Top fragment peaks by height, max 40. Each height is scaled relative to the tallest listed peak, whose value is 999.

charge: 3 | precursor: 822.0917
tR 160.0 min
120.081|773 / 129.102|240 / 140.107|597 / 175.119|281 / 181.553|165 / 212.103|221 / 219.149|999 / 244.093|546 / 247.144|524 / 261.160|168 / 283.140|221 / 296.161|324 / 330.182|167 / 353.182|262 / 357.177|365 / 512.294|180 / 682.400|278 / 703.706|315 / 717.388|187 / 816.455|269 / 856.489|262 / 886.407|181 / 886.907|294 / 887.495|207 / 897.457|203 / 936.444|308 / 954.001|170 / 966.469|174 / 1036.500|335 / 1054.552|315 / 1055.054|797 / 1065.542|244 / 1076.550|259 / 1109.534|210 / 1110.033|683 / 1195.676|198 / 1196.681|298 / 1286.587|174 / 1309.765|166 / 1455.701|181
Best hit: QDLPNAMNAAEITDK[Carbamidomethyl]LGLHSLR (confidence 0.30); QDLPNAMNAAEITD[Carbamidomethyl]KLGLHSLR (confidence 0.05)
Localization is not certain.
Peaks accounted for, taking the likeliest candidate:
y1: 175.12
y4: 512.29
y6: 682.40
y10: 1196.68
y11: 1309.77
y19^2: 1054.55
b2: 244.09
b3: 357.18
internal-PNA: 283.14

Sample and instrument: Organisms in this study: Escherichia coli and Homo sapiens. Sample details: strain: A549; material: cells; treatment: 4% formaldehyde fixation; dose: 1 mM labeling reagent; time: 30 min labeling; medium: Ham's F-12K with 10% FBS. enzyme=trypsin. How were the spectra acquired? On Orbitrap Eclipse, using HCD.